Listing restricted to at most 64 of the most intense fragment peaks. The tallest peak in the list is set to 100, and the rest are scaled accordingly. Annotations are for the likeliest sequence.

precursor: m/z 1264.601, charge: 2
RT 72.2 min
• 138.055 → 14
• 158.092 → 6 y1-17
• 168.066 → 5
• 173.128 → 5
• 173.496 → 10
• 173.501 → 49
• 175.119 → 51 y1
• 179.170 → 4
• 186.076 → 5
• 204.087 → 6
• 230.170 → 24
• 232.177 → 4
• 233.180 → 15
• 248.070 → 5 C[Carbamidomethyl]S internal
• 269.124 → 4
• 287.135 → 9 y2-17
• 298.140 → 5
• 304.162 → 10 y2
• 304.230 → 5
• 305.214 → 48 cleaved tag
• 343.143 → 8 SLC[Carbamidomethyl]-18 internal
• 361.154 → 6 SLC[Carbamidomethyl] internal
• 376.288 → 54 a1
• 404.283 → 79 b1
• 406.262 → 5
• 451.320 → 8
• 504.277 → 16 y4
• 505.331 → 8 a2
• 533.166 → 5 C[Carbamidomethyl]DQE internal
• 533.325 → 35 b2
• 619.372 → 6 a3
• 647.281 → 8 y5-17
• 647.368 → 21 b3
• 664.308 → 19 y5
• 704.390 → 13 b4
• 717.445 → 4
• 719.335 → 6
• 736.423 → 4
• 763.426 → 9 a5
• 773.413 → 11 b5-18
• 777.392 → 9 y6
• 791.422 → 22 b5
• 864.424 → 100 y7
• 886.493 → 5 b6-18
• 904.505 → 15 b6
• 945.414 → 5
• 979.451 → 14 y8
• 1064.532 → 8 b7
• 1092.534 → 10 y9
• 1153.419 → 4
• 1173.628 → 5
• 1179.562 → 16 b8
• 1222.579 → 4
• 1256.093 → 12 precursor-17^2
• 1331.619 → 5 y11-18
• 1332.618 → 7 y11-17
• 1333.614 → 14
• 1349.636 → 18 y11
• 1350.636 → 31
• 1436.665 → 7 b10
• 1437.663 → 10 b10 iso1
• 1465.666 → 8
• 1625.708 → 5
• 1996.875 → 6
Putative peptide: [TMTpro]-VENGSLC[Carbamidomethyl]DQEIDSIC[Carbamidomethyl]SIER
Estimated probability: 99%
Mods: a TMTpro tag on the N-terminus, carbamidomethylation on C7 and carbamidomethylation on C15; Bonds covered: 16 of 18; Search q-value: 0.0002; Protein: Phosphatidylinositol 3,4,5-trisphosphate 3-phosphatase and dual-specificity protein phosphatase PTEN (Pten, O54857); Position in protein: 290-308

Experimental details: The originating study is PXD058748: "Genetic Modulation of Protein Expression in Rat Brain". The material is from Rattus norvegicus. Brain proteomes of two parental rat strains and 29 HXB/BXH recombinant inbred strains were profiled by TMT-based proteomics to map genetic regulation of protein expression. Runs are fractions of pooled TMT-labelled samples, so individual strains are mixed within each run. Sample details: material: whole brain. Cleaved with trypsin. Acquisition: HCD on Orbitrap Fusion.